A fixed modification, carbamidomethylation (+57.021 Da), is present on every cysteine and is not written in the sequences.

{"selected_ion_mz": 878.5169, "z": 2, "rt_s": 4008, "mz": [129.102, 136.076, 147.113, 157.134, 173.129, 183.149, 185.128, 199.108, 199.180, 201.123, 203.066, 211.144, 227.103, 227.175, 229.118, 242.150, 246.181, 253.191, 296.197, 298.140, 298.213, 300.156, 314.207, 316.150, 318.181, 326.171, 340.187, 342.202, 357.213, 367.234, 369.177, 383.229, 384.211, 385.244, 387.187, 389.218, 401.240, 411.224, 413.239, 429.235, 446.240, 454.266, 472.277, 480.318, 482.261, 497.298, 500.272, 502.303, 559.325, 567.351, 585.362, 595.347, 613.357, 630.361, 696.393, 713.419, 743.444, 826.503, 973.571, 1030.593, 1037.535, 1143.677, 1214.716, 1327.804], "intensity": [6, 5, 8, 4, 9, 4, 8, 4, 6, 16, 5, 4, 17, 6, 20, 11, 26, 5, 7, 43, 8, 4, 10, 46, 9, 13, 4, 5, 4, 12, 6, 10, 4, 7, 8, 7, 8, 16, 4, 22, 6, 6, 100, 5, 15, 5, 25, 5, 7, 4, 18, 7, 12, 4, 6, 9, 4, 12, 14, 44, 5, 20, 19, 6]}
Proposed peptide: IDSLLALGFIQLPEVK, 99%
Chemical formula: C83H138N18O23
Matched intensity: 82%
Backbone bonds with an ion: 13 of 15
From protein: Iron-siderophore ABC transporter, periplasmic binding protein (VSAL_I0138, B6EP96)
Taxon: Aliivibrio salmonicida
Precursor neutral mass: 1755.019 Da
Fragment ions: y1-18 (129.102), y1 (147.113), int(LA-28) (157.134), int(LP-28) (183.149), int(LA) (185.128), int(PE-28) (199.108), int(LL-28) (199.180), a2 (201.123), int(DS) (203.066), int(LP) (211.144), int(PE) (227.103), int(LL) (227.175), b2 (229.118), int(IQ) (242.150), y2 (246.181), int(SLL-18) (296.197), b3-18 (298.140), int(LLA) (298.213), int(SLL) (314.207), b3 (316.150), int(LGF) (318.181), int(PEV) (326.171), int(LPE) (340.187), y3-18 (357.213), int(SLLA) (385.244), int(FIQ) (389.218), a4 (401.240), b4-18 (411.224), b4 (429.235), int(GFIQ) (446.240), y4-18 (454.266), y4 (472.277), int(FIQL) (502.303), y5-18 (567.351), y5 (585.362), b6-18 (595.347), b6 (613.357), y6-17 (696.393), y6 (713.419), y7 (826.503), y8 (973.571), y9 (1030.593), y10 (1143.677), y11 (1214.716), y12 (1327.804)

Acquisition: The sample was taken from Aliivibrio salmonicida LFI1238. Conditions of this sample: strain: LFI1238; medium: minimal medium with 1% beta-chitin as sole carbon source; time: mid-exponential phase. The peptides result from digestion with trypsin. Measured on Q Exactive (HCD).